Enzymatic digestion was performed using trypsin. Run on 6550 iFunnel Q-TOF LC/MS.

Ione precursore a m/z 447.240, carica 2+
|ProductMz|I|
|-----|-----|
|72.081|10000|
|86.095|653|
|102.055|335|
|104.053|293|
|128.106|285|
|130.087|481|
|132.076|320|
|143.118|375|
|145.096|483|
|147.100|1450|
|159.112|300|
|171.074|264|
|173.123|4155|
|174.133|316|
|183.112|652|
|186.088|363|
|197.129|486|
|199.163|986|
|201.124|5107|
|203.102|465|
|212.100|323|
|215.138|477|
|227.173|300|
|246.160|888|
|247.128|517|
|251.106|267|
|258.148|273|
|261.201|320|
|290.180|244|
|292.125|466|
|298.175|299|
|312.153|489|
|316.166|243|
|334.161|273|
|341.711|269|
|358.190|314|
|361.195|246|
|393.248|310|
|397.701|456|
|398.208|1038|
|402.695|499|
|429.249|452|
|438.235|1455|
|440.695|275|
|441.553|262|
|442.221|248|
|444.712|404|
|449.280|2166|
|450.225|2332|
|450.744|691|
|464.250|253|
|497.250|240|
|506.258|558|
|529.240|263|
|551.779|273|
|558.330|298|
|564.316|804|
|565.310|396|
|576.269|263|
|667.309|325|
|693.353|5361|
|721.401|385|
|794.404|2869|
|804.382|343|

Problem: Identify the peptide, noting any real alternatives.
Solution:
  VTEGNFVK (confidence 95%)

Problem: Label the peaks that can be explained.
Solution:
* 72.081 = immonium V
* 693.353 = y6
* 201.124 = b2
* 794.404 = y7
* 438.235 = p-H2O²⁺
* 564.316 = y5
* 183.112 = b2-H2O
* 312.153 = b3-H2O
* 130.087 = y1-NH3
* 397.701 = y7²⁺
* 102.055 = immonium E
* 393.248 = y3

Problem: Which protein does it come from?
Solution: Glyceraldehyde-3-phosphate dehydrogenase (gap, G4T2L6), residues 303 to 310.

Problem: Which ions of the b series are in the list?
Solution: b2.

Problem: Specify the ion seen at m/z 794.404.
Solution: At m/z 794.404: y7, corresponding to the last 7 residues (TEGNFVK), charge 1+.

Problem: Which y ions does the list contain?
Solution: y3, y5, y6 and y7.